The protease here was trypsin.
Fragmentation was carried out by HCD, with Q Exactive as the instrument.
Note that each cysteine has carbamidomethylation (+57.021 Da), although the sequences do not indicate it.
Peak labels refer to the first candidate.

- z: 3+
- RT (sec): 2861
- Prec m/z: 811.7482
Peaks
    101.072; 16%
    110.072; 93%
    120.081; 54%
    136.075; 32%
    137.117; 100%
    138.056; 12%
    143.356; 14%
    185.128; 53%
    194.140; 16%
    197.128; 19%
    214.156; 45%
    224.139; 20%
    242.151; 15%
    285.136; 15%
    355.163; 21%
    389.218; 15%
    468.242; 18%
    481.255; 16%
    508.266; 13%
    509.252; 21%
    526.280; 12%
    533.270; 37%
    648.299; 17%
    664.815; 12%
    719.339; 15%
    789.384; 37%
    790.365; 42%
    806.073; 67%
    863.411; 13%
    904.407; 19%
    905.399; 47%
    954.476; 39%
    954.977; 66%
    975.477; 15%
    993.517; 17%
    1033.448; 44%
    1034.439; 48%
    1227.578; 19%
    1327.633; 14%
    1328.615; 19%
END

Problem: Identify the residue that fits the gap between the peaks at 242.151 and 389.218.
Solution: Observed difference: 147.067. Matching residue: phenylalanine (F). Residue mass: 147.068.

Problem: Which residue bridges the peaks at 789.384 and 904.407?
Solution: Difference 115.023, in line with aspartate (D) (residue mass 115.027).

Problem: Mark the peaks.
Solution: y1 = 185.128, y4 = 533.270, y7 = 789.384, y8 = 904.407, y9 = 1033.448, y12 = 1327.633, y17²⁺ = 954.476, b2 = 242.151, b3 = 389.218, b4 = 526.280, b8 = 993.517, b2-H2O = 224.139, b4-H2O = 508.266, b4-NH3 = 509.252, b7-NH3 = 863.411, a1 = 101.072, a2 = 214.156, p-NH3³⁺ = 806.073, int. FH = 285.136, int. PEQ = 355.163, int. PEQL = 468.242, H immonium = 110.072, F immonium = 120.081, Y immonium = 136.075, y17²⁺+i = 954.977

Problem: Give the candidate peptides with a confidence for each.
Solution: QLFHPEQLITGK[+8.0142]EDAANNYAR[+10.0083], probability 99%

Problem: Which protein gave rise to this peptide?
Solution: Tubulin alpha-1A chain (TUBA1A, Q71U36, Homo sapiens), residues 85 to 105 (not unique: other genes encoding it, 5).

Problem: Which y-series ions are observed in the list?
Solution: y1, y4, y7, y8, y9, y12 and y17.

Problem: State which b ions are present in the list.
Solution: b2, b3, b4 and b8.